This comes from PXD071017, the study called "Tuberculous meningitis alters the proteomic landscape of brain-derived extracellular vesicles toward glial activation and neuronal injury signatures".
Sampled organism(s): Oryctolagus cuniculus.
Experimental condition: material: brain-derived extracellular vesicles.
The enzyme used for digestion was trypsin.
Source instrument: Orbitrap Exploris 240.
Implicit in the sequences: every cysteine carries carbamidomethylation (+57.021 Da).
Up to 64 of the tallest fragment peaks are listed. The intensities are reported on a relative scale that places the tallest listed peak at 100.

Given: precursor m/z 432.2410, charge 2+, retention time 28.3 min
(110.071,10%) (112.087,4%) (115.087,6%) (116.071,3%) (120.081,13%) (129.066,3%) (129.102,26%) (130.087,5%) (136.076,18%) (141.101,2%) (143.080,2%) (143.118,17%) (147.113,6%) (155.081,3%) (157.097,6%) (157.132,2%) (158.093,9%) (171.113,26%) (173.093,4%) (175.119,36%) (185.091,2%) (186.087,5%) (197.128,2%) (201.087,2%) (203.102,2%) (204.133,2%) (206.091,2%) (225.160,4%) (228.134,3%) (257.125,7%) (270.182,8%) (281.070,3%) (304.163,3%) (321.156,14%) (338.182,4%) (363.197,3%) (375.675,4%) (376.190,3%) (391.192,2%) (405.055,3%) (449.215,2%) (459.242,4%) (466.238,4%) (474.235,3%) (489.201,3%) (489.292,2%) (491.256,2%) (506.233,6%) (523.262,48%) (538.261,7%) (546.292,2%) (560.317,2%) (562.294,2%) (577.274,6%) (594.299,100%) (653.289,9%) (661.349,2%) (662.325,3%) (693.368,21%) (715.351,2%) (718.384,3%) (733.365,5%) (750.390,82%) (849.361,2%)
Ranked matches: {"LGVAGQYR": "99%"}
Matched intensity: 76%
Backbone bonds with an ion: 7 of 7
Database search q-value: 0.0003
Protein's organism: Oryctolagus cuniculus
Order taken from the database: none
Ion assignments:
(110.071,10%)[?] (112.087,4%)[imm R-NH3] (115.087,6%)[?] (116.071,3%)[?] (120.081,13%)[?] (129.066,3%)[int AG] (129.102,26%)[int GV-CO] (130.087,5%)[?] (136.076,18%)[imm Y] (141.101,2%)[?] (143.080,2%)[?] (143.118,17%)[a2] (147.113,6%)[?] (155.081,3%)[?] (157.097,6%)[int GV] (157.132,2%)[?] (158.093,9%)[y1-NH3] (171.113,26%)[b2] (173.093,4%)[?] (175.119,36%)[y1] (185.091,2%)[?] (186.087,5%)[int GQ] (197.128,2%)[?] (201.087,2%)[?] (203.102,2%)[?] (204.133,2%)[?] (206.091,2%)[?] (225.160,4%)[?] (228.134,3%)[int GVA] (257.125,7%)[int AGQ] (270.182,8%)[b3] (281.070,3%)[?] (304.163,3%)[?] (321.156,14%)[y2-NH3] (338.182,4%)[y2] (363.197,3%)[?] (375.675,4%)[?] (376.190,3%)[?] (391.192,2%)[?] (405.055,3%)[?] (449.215,2%)[y3-NH3] (459.242,4%)[?] (466.238,4%)[y3] (474.235,3%)[?] (489.201,3%)[?] (489.292,2%)[?] (491.256,2%)[?] (506.233,6%)[y4-NH3] (523.262,48%)[y4] (538.261,7%)[?] (546.292,2%)[?] (560.317,2%)[?] (562.294,2%)[?] (577.274,6%)[y5-NH3] (594.299,100%)[y5] (653.289,9%)[?] (661.349,2%)[?] (662.325,3%)[?] (693.368,21%)[y6] (715.351,2%)[?] (718.384,3%)[?] (733.365,5%)[y7-NH3] (750.390,82%)[y7] (849.361,2%)[?]